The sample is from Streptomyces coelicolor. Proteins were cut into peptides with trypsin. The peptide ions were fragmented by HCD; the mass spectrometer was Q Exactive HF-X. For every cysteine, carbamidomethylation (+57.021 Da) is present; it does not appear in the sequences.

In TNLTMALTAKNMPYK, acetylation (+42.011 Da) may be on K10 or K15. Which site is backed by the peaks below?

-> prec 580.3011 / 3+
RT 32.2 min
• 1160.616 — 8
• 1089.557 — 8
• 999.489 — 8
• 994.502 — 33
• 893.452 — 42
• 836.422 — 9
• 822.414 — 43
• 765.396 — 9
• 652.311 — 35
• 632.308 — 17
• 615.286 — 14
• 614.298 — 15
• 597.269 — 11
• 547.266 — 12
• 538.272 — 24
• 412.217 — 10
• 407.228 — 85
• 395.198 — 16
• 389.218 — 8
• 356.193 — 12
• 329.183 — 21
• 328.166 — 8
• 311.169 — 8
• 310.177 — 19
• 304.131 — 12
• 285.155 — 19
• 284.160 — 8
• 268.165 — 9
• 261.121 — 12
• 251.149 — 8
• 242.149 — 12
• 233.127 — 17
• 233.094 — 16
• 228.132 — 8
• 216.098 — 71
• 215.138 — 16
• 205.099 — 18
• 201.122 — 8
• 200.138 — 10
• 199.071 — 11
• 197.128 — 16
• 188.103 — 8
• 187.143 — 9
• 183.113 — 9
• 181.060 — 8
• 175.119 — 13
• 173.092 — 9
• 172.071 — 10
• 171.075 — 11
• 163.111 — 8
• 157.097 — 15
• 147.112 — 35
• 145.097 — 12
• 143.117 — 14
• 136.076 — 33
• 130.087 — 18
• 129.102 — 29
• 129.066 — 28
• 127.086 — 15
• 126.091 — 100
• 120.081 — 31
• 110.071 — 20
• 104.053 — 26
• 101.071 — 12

The assignment to K10 agrees with y1 at 147.112, y3 at 407.228 and y5 at 652.311, while the assignment to K15 does not. Assigned site K10: TNLTMALTAK[+42.0106]NMPYK.

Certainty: secure
Peak assignments:
104.053,imm(M)
126.091,imm(K(ac)-NH3)
129.102,y1-H2O
130.087,y1-NH3
136.076,imm(Y)
143.117,imm(K(ac))
145.097,internal TA-CO
147.112,y1
173.092,internal TA
187.143,internal LT-CO
188.103,a2
197.128,internal LT-H2O
199.071,b2-NH3
200.138,internal NL-CO
205.099,internal TM-CO
215.138,internal LT
216.098,b2
228.132,internal NL
233.094,internal TM
242.149,internal AK[+42.0106]
261.121,y4-NH3(2+)
285.155,internal K[+42.0106]N
304.131,internal TMA
310.177,y2
311.169,b3-H2O
329.183,b3
356.193,internal AK[+42.0106]N
389.218,y3-H2O
407.228,y3
412.217,b4-H2O
538.272,y4
614.298,b6-H2O
615.286,b6-NH3
632.308,b6
652.311,y5
822.414,y6
893.452,y7
994.502,y8
1160.616,y10-H2O